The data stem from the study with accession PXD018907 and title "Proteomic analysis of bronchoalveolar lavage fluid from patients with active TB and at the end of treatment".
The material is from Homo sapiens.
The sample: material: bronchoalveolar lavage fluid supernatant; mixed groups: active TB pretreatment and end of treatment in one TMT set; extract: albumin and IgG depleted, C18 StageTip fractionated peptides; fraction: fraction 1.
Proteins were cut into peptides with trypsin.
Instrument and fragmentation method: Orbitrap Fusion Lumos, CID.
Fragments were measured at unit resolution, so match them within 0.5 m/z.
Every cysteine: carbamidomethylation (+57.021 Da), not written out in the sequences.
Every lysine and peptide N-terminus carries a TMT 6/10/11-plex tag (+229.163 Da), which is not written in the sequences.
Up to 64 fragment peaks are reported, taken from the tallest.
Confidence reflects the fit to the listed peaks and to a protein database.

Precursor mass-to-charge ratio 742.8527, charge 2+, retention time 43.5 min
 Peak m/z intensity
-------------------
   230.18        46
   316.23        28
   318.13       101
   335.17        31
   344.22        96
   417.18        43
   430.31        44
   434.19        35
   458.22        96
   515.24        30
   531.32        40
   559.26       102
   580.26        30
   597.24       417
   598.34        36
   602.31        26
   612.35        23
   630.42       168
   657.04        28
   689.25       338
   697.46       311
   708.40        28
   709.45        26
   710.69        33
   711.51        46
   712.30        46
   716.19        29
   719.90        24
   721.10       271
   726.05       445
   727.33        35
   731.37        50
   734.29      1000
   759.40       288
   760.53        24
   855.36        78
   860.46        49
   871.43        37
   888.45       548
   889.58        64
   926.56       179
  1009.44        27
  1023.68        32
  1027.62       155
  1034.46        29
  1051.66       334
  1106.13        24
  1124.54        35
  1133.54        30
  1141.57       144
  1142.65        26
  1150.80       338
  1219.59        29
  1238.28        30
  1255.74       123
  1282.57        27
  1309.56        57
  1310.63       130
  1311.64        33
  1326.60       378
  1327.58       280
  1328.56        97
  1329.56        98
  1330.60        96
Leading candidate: NNTAEEYVCR
Probability correct: 99%
PTMs: only the fixed ones | Precursor error: -1.3 ppm | Intensity explained: 67% | Backbone bonds with an ion: 9 of 9 | From protein: Protein-glutamine gamma-glutamyltransferase 2 (TGM2, P21980) | Protein positions: 497-506 | Organism: Homo sapiens | Neutral mass: 1483.691 Da | Specificity: one end was not made by the enzyme | Residues whose order the peaks leave open: none
Peak assignments: 734.29 -> precursor-H2O^2; 888.45 -> b6; 726.05 -> y5; 597.24 -> y4; 1150.80 -> b8; 1051.66 -> b7; 759.40 -> b5; 926.56 -> y7; 630.42 -> b4; 1027.62 -> y8; 1141.57 -> y9; 1310.63 -> b9; 559.26 -> b3; 318.13 -> y2-NH3; 344.22 -> b1; 458.22 -> b2; 855.36 -> y6; 889.58 -> b6 13C; 860.46 -> a6; 430.31 -> a2; 417.18 -> y3-NH3; 531.32 -> a3; 871.43 -> b6-NH3; 598.34 -> y4 13C; 1124.54 -> y9-NH3; 434.19 -> y3; 1311.64 -> b9 13C; 335.17 -> y2; 580.26 -> y4-NH3; 1133.54 -> b8-NH3; 1034.46 -> b7-NH3; 708.40 -> y5-H2O; 316.23 -> a1; 1009.44 -> y8-H2O; 602.31 -> a4; 1142.65 -> y9 13C; 760.53 -> b5 13C; 612.35 -> b4-H2O